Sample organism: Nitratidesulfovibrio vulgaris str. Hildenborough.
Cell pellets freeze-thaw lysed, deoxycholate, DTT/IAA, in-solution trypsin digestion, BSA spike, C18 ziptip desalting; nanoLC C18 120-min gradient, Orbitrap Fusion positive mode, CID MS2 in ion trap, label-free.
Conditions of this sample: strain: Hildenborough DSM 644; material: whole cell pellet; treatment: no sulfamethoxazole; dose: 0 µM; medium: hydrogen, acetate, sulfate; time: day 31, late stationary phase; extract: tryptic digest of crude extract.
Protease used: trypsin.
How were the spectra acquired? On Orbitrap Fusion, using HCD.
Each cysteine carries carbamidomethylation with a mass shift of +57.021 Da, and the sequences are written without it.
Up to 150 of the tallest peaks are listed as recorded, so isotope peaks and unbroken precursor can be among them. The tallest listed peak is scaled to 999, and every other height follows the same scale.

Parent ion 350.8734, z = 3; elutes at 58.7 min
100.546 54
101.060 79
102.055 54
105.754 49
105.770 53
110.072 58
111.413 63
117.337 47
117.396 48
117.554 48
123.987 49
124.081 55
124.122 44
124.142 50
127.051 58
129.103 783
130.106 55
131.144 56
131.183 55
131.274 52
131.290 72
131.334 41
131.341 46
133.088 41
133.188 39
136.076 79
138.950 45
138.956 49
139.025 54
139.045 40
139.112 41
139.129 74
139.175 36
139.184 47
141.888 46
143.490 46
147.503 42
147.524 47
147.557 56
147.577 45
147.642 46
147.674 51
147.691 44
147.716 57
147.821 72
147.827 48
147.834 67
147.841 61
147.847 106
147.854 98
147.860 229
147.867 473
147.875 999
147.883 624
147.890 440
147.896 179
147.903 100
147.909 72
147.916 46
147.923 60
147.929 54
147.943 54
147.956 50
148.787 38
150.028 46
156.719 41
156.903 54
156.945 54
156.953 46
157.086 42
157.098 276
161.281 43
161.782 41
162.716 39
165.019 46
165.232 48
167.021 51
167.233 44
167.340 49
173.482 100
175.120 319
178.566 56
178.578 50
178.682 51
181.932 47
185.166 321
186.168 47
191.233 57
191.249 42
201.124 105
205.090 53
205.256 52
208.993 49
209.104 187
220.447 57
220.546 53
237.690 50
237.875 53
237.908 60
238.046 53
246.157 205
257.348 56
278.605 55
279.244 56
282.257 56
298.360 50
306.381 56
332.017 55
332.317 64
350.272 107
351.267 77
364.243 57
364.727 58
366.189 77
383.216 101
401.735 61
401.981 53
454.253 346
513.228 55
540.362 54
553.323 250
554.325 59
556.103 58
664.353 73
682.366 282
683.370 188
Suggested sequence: LVGVEVAHAR (prob. 99%)
Modifications: none
Calculated mass: 1049.5982 Da
Explained intensity: 19%
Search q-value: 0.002
Source protein: Rhodanese-like domain protein (DVU_3037, Q726R9)
Residues: 159-168
Labelled peaks:
  102.055 immonium E
  110.072 immonium H
  175.120 y1
  185.166 a2
  186.168 a2 13C
  246.157 y2
  366.189 y3-NH3
  383.216 y3
  454.253 y4
  553.323 y5
  554.325 y5 13C
  664.353 y6-H2O
  682.366 y6
  683.370 y6 13C